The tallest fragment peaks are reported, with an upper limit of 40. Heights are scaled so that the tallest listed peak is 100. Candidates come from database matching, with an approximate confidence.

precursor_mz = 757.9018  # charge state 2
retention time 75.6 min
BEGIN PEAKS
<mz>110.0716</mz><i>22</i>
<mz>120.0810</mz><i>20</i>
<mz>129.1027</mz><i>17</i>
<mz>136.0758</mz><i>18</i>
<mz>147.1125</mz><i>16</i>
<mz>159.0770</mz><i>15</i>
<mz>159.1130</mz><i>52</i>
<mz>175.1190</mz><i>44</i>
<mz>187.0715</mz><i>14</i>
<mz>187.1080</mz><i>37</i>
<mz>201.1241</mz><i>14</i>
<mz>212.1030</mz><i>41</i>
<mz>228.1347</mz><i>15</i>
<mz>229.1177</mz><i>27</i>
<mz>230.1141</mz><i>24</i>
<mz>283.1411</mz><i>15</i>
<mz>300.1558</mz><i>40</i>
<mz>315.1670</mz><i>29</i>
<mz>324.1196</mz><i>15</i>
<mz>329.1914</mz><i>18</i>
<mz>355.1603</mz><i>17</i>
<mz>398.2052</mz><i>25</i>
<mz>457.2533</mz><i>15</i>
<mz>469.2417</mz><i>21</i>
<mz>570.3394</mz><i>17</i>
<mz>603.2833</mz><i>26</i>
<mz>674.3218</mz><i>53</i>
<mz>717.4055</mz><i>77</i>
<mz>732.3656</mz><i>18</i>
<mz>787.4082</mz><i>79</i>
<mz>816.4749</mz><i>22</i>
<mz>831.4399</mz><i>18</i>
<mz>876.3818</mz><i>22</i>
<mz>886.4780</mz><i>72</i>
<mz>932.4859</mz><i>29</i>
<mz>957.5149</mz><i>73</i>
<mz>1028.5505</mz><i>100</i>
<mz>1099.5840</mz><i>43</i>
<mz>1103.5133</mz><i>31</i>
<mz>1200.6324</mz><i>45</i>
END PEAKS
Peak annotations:
y(1): 175.1190
y(5): 603.2833
y(6): 674.3218
y(7): 787.4082
y(8): 886.4780
y(9): 957.5149
y(10): 1028.5505
y(11): 1099.5840
y(12): 1200.6324
b(2): 187.1080
b(3): 315.1670
b(4)-H2O: 398.2052
b(5)-H2O: 469.2417
a(2): 159.1130
int(QT-H2O): 212.1030
int(VQ): 228.1347
int(QT): 230.1141
Candidate: SVQTAAAVIANENAR
Match confidence: 99%
Modifications: none; Formula: C62H107N21O23; Precursor mass error: +2.8 ppm; Share of listed intensity explained: 60%; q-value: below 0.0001; From protein: Probable serine--tRNA ligase, cytoplasmic (sars-1, Q18678); Protein's organism: Caenorhabditis elegans; Measured neutral mass: 1513.789 Da

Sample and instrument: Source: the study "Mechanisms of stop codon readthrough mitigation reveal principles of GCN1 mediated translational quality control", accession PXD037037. The study covers Caenorhabditis elegans and Homo sapiens. Protein digestion was performed with trypsin. Fragmentation was carried out by HCD, with Q Exactive HF as the instrument.